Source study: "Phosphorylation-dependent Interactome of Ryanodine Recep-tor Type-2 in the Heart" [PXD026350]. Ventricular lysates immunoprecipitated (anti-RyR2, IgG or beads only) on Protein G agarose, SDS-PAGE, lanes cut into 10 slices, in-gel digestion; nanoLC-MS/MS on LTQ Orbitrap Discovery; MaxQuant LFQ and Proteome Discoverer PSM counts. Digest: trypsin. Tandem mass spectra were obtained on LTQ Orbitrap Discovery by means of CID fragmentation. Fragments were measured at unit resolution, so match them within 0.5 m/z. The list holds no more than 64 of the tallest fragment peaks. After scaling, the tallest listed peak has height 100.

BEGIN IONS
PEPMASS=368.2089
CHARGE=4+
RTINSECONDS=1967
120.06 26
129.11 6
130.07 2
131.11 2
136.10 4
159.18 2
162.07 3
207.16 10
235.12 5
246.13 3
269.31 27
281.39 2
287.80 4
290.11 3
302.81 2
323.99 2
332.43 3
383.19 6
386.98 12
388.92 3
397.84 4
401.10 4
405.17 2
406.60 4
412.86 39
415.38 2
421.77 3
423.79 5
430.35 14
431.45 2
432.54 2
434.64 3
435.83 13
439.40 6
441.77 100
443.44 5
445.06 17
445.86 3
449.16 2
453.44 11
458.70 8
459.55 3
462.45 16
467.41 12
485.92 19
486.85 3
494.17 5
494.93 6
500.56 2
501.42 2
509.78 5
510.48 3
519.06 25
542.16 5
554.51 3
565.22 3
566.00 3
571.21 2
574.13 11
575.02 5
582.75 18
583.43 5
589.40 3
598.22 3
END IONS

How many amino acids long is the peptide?
12 amino acid residues.

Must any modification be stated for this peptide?
No, none.

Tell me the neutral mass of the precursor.
In daltons, 1468.806, from (m/z − 1.00728) × 4.

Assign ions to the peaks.
120.06 F immonium | 136.10 Y immonium | 207.16 a2 | 235.12 b2 | 246.13 y2 | 269.31 y4++ | 412.86 y10+++ | 441.77 y11+++ | 453.44 y7-H2O++ | 462.45 y7++ | 467.41 b8++ | 519.06 y8++ | 582.75 y9++

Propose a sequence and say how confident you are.
FSAQLEKEYKVK [very high]